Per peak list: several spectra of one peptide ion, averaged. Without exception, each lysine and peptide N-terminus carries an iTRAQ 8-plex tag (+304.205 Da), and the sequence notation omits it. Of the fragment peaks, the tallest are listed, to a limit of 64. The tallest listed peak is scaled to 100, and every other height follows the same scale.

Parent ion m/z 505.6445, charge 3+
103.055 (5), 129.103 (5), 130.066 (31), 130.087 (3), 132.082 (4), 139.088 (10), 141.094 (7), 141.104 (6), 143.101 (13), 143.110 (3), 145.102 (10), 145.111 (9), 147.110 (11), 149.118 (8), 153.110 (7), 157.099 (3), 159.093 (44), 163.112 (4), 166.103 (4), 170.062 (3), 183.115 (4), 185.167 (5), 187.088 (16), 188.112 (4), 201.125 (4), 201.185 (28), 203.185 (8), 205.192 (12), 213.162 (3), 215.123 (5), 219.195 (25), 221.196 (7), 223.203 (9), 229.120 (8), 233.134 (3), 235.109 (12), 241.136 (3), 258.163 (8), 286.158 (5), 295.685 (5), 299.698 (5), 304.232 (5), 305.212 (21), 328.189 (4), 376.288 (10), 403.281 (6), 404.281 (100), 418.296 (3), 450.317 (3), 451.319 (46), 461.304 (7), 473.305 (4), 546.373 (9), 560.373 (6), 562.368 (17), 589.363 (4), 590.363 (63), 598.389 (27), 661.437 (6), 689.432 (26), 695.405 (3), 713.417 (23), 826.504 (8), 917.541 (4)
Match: VWVLDFK
Confidence: confident
Cleavages seen: 6 of 6
Source protein: Probable protease SohB (sohB, P0AG14)
Species: Escherichia coli
Ions assigned: 159.093 (immonium W); 185.167 (internal VL-CO); 201.125 (internal LD-CO); 213.162 (internal VL); 229.120 (internal LD); 258.163 (internal WV-CO); 286.158 (internal WV); 299.698 (y2(2+)); 305.212 (tag ion); 328.189 (internal VLD); 376.288 (a1); 404.281 (b1); 451.319 (y1); 562.368 (a2); 590.363 (b2); 598.389 (y2); 661.437 (a3); 689.432 (b3); 695.405 (y3-H2O); 713.417 (y3); 826.504 (y4); 917.541 (b5)

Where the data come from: The sample was sourced from Escherichia coli. Peptide fragmentation: HCD.